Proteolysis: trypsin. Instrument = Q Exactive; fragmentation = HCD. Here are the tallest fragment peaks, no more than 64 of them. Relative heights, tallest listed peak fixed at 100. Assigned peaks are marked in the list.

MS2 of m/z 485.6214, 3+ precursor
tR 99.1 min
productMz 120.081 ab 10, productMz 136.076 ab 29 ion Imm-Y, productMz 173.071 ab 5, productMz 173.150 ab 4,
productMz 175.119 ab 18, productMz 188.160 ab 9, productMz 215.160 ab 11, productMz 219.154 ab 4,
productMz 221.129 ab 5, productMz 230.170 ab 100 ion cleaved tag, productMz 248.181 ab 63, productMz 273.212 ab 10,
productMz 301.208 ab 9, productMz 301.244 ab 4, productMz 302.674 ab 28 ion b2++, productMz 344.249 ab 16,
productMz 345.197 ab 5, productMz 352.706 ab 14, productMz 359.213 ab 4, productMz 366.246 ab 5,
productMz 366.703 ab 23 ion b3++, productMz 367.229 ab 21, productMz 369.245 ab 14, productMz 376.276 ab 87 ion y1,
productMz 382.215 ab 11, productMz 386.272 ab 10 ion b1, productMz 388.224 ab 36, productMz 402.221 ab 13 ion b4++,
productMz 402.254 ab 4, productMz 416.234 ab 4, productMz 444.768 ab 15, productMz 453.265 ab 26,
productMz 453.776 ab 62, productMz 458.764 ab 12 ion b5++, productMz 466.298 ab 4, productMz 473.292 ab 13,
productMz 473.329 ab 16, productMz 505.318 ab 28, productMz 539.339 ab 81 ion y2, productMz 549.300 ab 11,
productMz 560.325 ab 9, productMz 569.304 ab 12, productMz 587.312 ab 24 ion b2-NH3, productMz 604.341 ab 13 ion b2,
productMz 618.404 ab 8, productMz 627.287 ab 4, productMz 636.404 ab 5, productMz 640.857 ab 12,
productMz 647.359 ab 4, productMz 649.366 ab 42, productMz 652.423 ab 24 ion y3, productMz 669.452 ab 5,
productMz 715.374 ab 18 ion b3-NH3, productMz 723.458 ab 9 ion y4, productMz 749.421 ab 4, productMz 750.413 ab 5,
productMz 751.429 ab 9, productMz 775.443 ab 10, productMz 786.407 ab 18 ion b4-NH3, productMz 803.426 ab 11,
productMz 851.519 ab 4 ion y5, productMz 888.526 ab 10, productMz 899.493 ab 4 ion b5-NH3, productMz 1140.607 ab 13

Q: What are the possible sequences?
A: [+229.1629]-RW[+31.9898]QAIYK[+229.1629] 90%